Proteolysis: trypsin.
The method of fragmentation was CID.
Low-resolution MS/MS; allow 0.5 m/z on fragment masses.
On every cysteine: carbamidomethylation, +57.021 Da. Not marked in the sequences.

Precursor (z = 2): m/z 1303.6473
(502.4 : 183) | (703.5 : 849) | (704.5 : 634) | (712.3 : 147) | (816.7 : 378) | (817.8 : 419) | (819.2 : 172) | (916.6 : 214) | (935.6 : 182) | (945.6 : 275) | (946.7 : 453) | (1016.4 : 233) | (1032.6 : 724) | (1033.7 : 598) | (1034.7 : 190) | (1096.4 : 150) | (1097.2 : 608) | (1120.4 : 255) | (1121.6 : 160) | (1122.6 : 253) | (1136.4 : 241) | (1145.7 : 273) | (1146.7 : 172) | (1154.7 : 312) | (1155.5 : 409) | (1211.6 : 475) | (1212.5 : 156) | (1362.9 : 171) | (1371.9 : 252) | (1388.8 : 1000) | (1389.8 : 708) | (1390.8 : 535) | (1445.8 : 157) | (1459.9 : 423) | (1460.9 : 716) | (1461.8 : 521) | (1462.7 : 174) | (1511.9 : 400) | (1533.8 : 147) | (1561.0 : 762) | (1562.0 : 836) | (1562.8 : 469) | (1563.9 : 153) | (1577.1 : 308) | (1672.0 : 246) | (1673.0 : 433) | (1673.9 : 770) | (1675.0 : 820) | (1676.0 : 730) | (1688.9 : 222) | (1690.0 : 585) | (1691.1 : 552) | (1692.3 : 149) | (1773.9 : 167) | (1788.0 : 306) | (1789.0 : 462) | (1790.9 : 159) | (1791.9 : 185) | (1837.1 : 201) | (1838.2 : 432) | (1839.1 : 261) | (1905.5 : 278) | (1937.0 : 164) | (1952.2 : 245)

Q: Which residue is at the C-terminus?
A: Arginine, i.e. R.

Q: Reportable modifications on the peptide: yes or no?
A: Yes, the following: oxidation on M8.

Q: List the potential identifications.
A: NANDGISM[Oxidation]VQTAEGGLSEISNILTR [0.99]

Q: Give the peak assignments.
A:
  502.4 y4
  703.5 y6
  816.7 y7
  945.6 y8
  1032.6 y9
  1145.7 y10
  1388.8 y13
  1459.9 y14
  1561.0 y15
  1688.9 y16
  1788.0 y17
  1790.9 b18
  1371.9 y13-NH3
  1672.0 y16-NH3
  1773.9 b18-NH3
  1033.7 y9 iso1
  1146.7 y10 iso1
  1389.8 y13 iso1
  1562.0 y15 iso1
  1791.9 b18 iso1

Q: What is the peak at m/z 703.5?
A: The ion y6 gives the peak at m/z 703.5; it corresponds to the last 6 residues (SNILTR), charge 1+.